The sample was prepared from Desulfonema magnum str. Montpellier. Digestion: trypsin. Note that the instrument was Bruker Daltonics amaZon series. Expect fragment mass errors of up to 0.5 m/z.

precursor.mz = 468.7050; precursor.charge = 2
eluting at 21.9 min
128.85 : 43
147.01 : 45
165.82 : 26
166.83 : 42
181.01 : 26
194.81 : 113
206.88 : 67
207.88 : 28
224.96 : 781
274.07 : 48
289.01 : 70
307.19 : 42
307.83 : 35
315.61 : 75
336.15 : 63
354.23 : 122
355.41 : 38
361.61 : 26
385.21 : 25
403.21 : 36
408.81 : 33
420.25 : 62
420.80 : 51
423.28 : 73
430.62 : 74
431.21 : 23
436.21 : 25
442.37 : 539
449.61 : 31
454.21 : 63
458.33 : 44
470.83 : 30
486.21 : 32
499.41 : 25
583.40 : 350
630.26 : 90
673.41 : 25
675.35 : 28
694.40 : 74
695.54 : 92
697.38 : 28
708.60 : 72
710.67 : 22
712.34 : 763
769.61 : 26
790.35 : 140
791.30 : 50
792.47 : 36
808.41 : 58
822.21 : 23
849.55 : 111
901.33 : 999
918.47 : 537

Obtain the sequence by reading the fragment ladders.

The neutral mass is 935.395 Da for the 2+ precursor at m/z 468.7050.

y ladder, read from the C-terminal end, beginning with water plus a proton (19.018):
y1 147.01: +127.99 = K/Q
y2 307.19: +160.18 = C(+57.02)
y3 420.25: +113.06 = L/I
y4 583.40: +163.15 = Y
y5 712.34: +128.94 = E
y6 849.55: +137.21 = H
What is left from the last y ion to MH+: 86.85 = S

b ladder, read from the N-terminal end, beginning with a proton (1.007):
b2 224.96: +223.95 = possibly H + S (order not shown)
b3 354.23: +129.27 = E
b5 630.26: +276.03 = possibly E + F, or E + M(+15.99), or L/I + Y (order not shown)
b6 790.35: +160.09 = C(+57.02)
End of the b ladder to MH+ - H2O: 128.04 = K/Q

Peptide matched to the spectrum: SHEYLC(+57.02)K, computed mass 935.417 Da. The masses do not tell L from I or K from Q, so that choice is not read from the ladders.

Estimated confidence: almost certain
Marked peaks: b2 at 224.96, y5 at 712.34, y4 at 583.40, b6 at 790.35, b3 at 354.23, y6 at 849.55, b5 at 630.26, y5-H2O at 694.40, b3-H2O at 336.15, y3 at 420.25, b6 M+1 at 791.30, y1 at 147.01, y2 at 307.19, b3 M+1 at 355.41, y3-NH3 at 403.21